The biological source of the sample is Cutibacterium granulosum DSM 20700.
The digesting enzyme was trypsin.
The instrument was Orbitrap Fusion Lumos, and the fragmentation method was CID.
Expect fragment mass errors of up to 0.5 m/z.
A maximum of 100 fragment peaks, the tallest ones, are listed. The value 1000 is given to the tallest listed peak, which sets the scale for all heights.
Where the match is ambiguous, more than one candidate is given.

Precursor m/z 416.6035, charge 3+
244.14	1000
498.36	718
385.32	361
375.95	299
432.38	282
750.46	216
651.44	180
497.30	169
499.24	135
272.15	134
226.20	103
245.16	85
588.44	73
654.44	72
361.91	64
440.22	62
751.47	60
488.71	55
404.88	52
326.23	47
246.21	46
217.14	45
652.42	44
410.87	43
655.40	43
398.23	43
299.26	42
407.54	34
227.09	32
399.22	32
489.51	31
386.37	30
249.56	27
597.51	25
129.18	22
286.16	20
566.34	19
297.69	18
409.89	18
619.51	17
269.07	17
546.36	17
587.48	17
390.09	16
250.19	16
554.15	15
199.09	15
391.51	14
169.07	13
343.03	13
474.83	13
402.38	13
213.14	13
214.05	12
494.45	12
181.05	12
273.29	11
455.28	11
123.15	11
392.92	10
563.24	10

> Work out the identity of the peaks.
* 272.15 = y2 +PR
* 385.32 = y3 +I
* 498.36 = y4 +L
* 597.51 = y5 +V
* 299.26 = y5 2+
* 654.44 = y6 +G
* 404.88 = y8 2+ +GP
* 440.22 = b4
* 497.30 = b5 +G
* 651.44 = b7 +PG
* 326.23 = b7 2+
* 750.46 = b8 +V
* 375.95 = b8 2+
* 432.38 = b9 2+ +L
* 129.18 = a1
* 386.37 = y3 isotope
* 499.24 = y4 isotope
* 652.42 = b7 isotope

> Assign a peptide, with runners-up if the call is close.
RLAVGPGVLIPR
Probability: 99%

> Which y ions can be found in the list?
y2, y3, y4, y5, y6 and y8.

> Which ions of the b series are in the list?
b4, b5, b7, b8 and b9.